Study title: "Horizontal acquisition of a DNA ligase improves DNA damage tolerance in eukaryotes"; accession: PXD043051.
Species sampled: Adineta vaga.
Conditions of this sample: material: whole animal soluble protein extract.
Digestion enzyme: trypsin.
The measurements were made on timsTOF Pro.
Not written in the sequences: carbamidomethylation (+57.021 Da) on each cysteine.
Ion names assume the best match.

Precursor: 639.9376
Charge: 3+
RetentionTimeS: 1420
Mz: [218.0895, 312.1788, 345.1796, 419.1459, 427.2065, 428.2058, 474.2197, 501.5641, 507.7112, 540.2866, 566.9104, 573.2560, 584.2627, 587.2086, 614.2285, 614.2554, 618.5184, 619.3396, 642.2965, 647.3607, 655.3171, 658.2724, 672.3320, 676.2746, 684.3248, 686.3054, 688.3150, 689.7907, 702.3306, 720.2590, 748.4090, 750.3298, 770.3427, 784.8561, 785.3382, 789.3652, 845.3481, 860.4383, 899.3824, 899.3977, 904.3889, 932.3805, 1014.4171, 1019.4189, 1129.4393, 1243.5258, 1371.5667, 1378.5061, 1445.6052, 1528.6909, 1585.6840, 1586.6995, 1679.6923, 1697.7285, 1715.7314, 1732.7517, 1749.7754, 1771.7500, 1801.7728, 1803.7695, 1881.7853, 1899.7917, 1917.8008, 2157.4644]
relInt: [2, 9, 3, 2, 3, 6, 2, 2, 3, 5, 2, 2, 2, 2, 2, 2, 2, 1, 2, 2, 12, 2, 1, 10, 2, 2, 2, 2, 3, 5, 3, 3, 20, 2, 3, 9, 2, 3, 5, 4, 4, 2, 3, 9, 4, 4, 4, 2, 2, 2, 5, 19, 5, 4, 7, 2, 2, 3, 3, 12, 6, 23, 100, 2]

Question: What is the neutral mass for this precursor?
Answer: 1916.791 Da, i.e. (m/z − 1.00728) × 3.

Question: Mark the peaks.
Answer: {"y2 +HR": 312.18, "y3 +D": 427.21, "y4 +L": 540.29, "y5 +D": 655.32, "y6 +D": 770.34, "y7 +E": 899.38, "y8 +D": 1014.42, "y8++": 507.71, "y9 +D": 1129.44, "y11 +EL": 1371.57, "y12++ +K": 750.33, "y13 +S": 1586.70, "y14 +E": 1715.73, "b4": 419.15, "b6 +KE": 676.27, "b7 +L": 789.37, "b8 +D": 904.39, "b9 +D": 1019.42, "b12 +EDD": 1378.51, "y13-H2O++": 784.86, "y13-NH3++": 785.34, "y14-H2O": 1697.73, "b6-H2O": 658.27, "parent": 1917.80, "ESK internal": 345.18, "ESKE internal": 474.22}

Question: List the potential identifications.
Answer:
- DSESKELDDEDDLDHR (prob. 0.99)

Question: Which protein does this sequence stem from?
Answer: Clusterin-associated protein 1 (EDS130_LOCUS10899, A0A814B4I3, Adineta ricciae), residues 110 to 125 (not unique: other genes encoding it, 3).

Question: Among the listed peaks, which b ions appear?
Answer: b4, b6, b7, b8, b9 and b12.

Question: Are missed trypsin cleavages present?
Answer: The count is 1, after K5.

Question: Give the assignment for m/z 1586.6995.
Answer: You are looking at y13 at m/z 1586.6995, which corresponds to the last 13 residues (SKELDDEDDLDHR), charge 1+.